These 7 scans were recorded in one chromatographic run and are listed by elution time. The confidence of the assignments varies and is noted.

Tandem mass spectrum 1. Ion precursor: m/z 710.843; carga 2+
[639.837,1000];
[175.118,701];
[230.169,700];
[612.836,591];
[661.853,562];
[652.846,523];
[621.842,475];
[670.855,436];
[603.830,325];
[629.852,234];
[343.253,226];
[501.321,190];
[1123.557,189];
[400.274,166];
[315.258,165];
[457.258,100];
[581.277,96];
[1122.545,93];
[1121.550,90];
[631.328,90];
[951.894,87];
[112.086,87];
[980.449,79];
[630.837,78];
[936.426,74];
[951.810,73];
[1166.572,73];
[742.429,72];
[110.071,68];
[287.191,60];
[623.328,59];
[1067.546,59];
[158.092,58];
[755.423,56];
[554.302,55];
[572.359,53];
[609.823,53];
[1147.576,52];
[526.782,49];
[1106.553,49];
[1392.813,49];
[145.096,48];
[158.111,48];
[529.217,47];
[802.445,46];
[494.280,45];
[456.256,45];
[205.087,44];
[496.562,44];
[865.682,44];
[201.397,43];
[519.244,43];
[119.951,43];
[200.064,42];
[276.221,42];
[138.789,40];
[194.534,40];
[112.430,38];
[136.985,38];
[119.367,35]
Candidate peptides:
1. [TMT6plex]-LGTATS[Phospho]GPHDR (75%)
2. [TMT6plex]-LGTAT[Phospho]SGPHDR (25%)
These differ only in where the modification sits.
Interpreted peaks (top candidate):
175.118 → y1
581.277 → y5
343.253 → b1
400.274 → b2
501.321 → b3
572.359 → b4
158.092 → y1-NH3
980.449 → y10-H3PO4
742.429 → b6-H3PO4
315.258 → a1
661.853 → p-H3PO4^2
110.071 → H immonium
112.086 → R-NH3 immonium
230.169 → intact tag

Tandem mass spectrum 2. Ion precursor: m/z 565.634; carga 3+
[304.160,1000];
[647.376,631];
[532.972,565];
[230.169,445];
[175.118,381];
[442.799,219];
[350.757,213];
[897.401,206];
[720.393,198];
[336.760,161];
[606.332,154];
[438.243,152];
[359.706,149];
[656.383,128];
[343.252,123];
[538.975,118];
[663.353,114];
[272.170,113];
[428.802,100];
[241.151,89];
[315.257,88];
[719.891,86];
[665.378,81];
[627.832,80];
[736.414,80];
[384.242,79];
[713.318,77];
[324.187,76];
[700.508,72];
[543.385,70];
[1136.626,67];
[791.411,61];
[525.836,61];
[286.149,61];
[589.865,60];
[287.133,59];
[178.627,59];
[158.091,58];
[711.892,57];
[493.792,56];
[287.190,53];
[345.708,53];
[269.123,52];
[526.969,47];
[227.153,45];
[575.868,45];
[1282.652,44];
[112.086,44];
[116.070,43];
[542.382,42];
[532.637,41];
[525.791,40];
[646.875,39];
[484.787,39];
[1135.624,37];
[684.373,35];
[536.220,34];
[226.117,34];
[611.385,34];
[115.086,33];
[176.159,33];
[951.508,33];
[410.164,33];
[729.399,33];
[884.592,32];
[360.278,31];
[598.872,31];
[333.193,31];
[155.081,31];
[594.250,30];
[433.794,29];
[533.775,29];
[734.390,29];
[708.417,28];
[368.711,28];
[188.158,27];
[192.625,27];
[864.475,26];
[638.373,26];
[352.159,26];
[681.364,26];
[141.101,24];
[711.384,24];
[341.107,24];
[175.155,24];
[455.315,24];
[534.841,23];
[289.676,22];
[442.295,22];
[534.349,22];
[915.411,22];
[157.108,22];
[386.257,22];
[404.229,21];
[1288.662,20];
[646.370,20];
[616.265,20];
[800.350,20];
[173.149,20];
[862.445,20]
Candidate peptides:
1. [TMT6plex]-LK[TMT6plex]PSPS[Phospho]QDER (98%)
Interpreted peaks:
175.118 → y1
304.160 → y2
343.252 → b1
700.508 → b2
350.757 → b2^2
884.592 → b4
442.799 → b4^2
157.108 → y1-H2O
158.091 → y1-NH3
286.149 → y2-H2O
287.133 → y2-NH3
616.265 → y5-H3PO4
713.318 → y6-H3PO4
800.350 → y7-H3PO4
897.401 → y8-H3PO4
627.832 → y9-H3PO4^2
433.794 → b4-H2O^2
525.836 → b6-H3PO4^2
589.865 → b7-H3PO4^2
647.376 → b8-H3PO4^2
315.257 → a1
532.972 → p-H3PO4^3
455.315 → internal K[TMT6plex]P
112.086 → R-NH3 immonium
230.169 → intact tag

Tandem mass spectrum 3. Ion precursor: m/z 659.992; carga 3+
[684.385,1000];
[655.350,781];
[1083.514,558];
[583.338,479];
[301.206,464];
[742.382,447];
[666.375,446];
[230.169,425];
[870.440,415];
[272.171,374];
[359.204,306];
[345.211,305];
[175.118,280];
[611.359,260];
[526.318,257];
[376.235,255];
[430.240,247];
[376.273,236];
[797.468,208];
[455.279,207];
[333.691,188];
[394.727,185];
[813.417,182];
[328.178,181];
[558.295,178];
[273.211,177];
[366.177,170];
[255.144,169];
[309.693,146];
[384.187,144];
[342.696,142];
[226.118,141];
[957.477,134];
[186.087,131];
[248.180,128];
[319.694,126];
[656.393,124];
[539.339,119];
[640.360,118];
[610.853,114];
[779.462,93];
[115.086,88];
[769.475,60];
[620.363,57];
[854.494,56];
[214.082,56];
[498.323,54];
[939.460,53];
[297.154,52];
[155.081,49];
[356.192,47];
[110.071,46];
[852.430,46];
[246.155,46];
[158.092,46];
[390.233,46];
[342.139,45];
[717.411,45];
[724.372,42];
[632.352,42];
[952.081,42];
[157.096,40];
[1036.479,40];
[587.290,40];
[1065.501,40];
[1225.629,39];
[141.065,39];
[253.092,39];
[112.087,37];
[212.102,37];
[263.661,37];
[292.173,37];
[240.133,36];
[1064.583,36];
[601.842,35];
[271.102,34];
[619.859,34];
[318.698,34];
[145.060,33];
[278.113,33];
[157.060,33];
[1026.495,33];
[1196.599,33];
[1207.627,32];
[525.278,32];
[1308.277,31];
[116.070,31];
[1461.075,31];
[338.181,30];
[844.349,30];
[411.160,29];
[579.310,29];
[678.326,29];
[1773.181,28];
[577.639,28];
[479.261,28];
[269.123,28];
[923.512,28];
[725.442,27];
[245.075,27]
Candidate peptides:
1. [TMT6plex]-APGAGTIGS[Phospho]SGASPQASPR (90%)
2. [TMT6plex]-APGAGTIGSS[Phospho]GASPQASPR (10%)
These differ only in where the modification sits.
Interpreted peaks (top candidate):
175.118 → y1
272.171 → y2
359.204 → y3
430.240 → y4
558.295 → y5
655.350 → y6
328.178 → y6^2
742.382 → y7
813.417 → y8
870.440 → y9
957.477 → y10
301.206 → b1
455.279 → b3
526.318 → b4
583.338 → b5
684.385 → b6
797.468 → b7
854.494 → b8
158.092 → y1-NH3
255.144 → y2-NH3
724.372 → y7-H2O
852.430 → y9-H2O
939.460 → y10-H2O
1026.495 → y11-H3PO4
1083.514 → y12-H3PO4
1196.599 → y13-H3PO4
666.375 → b6-H2O
779.462 → b7-H2O
923.512 → b9-H3PO4
1225.629 → b13-H3PO4
273.211 → a1
498.323 → a4
656.393 → a6
769.475 → a7
145.060 → internal SG
155.081 → internal PG
186.087 → internal GAG
226.118 → internal PQ
297.154 → internal PQA
384.187 → internal ASPQ
112.087 → R-NH3 immonium
230.169 → intact tag

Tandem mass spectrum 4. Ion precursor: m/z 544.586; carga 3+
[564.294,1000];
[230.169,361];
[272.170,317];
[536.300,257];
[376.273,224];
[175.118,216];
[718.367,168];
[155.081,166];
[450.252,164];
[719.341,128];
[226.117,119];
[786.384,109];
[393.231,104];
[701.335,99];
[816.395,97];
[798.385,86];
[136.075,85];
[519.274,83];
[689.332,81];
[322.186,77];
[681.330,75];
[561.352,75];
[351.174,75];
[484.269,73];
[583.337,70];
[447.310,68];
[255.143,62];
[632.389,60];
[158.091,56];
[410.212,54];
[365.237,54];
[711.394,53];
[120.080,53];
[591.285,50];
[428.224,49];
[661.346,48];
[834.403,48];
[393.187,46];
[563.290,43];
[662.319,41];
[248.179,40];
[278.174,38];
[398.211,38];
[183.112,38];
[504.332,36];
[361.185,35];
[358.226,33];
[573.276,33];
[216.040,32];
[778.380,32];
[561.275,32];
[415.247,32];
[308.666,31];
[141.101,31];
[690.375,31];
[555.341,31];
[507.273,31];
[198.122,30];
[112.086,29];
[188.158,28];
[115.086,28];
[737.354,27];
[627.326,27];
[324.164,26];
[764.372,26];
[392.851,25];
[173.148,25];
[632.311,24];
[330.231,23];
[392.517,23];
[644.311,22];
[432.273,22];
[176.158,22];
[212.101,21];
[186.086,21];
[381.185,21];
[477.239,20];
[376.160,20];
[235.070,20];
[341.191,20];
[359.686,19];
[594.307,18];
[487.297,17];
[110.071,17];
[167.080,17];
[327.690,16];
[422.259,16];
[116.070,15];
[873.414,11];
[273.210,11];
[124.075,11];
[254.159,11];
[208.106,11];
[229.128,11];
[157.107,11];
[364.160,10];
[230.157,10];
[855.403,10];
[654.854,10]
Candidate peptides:
1. [TMT6plex]-YGNPGPGAYSS[Phospho]PR (90%)
2. [TMT6plex]-YGNPGPGAYS[Phospho]SPR (5%)
These differ only in where the modification sits.
Interpreted peaks (top candidate):
175.118 → y1
272.170 → y2
393.231 → b1
450.252 → b2
564.294 → b3
661.346 → b4
718.367 → b5
157.107 → y1-H2O
158.091 → y1-NH3
254.159 → y2-H2O
255.143 → y2-NH3
341.191 → y3-H3PO4
428.224 → y4-H3PO4
591.285 → y5-H3PO4
662.319 → y6-H3PO4
719.341 → y7-H3PO4
816.395 → y8-H3PO4
873.414 → y9-H3PO4
701.335 → b5-NH3
365.237 → a1
422.259 → a2
536.300 → a3
690.375 → a5
155.081 → internal PG
212.101 → internal NP
226.117 → internal PGA
112.086 → R-NH3 immonium
136.075 → Y immonium
230.169 → intact tag

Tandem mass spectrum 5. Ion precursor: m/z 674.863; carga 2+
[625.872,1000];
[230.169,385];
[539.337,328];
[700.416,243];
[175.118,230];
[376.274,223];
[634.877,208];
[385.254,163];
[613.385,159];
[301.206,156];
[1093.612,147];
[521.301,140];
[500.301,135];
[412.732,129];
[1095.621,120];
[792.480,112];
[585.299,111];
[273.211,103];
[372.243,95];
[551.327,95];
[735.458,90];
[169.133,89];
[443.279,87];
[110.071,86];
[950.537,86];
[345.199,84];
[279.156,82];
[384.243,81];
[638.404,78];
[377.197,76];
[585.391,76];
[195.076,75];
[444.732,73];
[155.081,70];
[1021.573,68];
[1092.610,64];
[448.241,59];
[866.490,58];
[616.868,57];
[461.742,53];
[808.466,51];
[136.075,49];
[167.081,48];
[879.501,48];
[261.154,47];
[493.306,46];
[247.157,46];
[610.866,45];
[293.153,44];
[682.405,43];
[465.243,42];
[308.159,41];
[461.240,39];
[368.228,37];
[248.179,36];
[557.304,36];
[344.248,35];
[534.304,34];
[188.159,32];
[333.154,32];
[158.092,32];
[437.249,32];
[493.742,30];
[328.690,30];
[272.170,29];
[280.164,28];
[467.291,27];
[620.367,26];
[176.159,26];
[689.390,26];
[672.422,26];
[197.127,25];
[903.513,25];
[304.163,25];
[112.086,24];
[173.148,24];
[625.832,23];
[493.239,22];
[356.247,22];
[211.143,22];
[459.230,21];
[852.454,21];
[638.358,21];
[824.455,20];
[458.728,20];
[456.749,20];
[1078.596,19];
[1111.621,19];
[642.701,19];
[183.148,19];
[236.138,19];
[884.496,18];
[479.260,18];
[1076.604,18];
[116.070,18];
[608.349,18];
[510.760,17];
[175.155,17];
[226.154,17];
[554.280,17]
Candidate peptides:
1. [TMT6plex]-AAAGLSPS[Phospho]PIR (98%)
Interpreted peaks:
175.118 → y1
385.254 → y3
301.206 → b1
372.243 → b2
443.279 → b3
500.301 → b4
613.385 → b5
700.416 → b6
158.092 → y1-NH3
368.228 → y3-NH3
551.327 → y5-H3PO4
638.358 → y6-H3PO4
808.466 → y8-H3PO4
879.501 → y9-H3PO4
950.537 → y10-H3PO4
682.405 → b6-H2O
866.490 → b8-H3PO4
273.211 → a1
344.248 → a2
585.391 → a5
672.422 → a6
625.872 → p-H3PO4^2
112.086 → R-NH3 immonium
230.169 → intact tag

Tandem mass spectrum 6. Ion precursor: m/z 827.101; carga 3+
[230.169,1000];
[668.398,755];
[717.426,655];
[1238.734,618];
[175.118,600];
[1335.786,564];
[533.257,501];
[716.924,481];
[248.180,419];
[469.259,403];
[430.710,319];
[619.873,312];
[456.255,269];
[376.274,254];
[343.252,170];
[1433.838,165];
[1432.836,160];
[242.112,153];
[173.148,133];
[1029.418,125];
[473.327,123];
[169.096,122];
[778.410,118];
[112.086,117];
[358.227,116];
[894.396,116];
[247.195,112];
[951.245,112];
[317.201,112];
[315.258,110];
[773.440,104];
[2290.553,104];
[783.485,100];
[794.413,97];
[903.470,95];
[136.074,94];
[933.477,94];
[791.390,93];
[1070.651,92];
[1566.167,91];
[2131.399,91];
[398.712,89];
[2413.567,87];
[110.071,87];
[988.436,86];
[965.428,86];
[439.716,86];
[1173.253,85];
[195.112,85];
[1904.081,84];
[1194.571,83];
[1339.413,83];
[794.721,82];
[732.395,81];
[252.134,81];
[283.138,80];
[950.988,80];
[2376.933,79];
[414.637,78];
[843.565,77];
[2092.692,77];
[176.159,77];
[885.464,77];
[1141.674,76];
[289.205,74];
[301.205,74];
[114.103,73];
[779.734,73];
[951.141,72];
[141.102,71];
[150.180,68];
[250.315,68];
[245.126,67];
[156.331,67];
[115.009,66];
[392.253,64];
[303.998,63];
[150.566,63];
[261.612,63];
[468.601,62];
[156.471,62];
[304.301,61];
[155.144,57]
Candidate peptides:
1. [TMT6plex]-SM[Oxidation]S[Phospho]PFTAPPPAGTVK[TMT6plex]PPSR (98%)
Interpreted peaks:
175.118 → y1
456.255 → y4
1070.651 → y8
1141.674 → y9
1238.734 → y10
619.873 → y10^2
1335.786 → y11
668.398 → y11^2
1432.836 → y12
716.924 → y12^2
317.201 → b1
245.126 → y2-NH3
533.257 → b3-H3PO4
1029.418 → b7-H2O
289.205 → a1
783.485 → internal PAGTVK[TMT6plex]
112.086 → R-NH3 immonium
230.169 → intact tag
717.426 → y12^2 13C
1433.838 → y12 13C

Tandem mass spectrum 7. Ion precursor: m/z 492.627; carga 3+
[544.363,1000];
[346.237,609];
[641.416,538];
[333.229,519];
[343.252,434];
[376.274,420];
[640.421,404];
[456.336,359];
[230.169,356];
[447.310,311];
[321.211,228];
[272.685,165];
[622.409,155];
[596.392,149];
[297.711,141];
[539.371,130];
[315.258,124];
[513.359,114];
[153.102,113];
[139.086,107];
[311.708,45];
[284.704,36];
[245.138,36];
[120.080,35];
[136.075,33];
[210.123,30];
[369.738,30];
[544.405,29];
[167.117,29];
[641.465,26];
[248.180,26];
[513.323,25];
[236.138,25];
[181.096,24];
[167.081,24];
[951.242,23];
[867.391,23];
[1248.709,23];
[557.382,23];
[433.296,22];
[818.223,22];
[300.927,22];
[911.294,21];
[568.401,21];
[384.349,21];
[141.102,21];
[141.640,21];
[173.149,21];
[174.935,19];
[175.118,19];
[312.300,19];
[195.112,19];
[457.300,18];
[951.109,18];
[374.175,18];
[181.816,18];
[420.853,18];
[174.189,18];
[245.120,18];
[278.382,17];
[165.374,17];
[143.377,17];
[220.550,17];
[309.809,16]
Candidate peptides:
1. [TMT6plex]-LLTT[Phospho]PPPAK[TMT6plex] (95%)
Interpreted peaks:
376.274 → y1
447.310 → y2
544.363 → y3
272.685 → y3^2
641.416 → y4
321.211 → y4^2
369.738 → y5^2
343.252 → b1
456.336 → b2
557.382 → b3
539.371 → b3-H2O
640.421 → b4-H3PO4
315.258 → a1
167.117 → internal PP-CO
195.112 → internal PP
230.169 → intact tag

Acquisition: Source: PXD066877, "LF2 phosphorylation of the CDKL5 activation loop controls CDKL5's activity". This one is from Chlamydomonas reinhardtii. Flagella proteins separated by SDS-PAGE, in-gel trypsin digestion, TMT 6-plex labelling, high-pH reversed-phase fractionation (8 fractions) or Fe-NTA phosphopeptide enrichment; nanoLC C18 on Q Exactive Plus or Orbitrap Fusion. Experimental condition: method: TMT 6-plex, Q Exactive Plus. Digestion: trypsin. How were the ions fragmented? By HCD.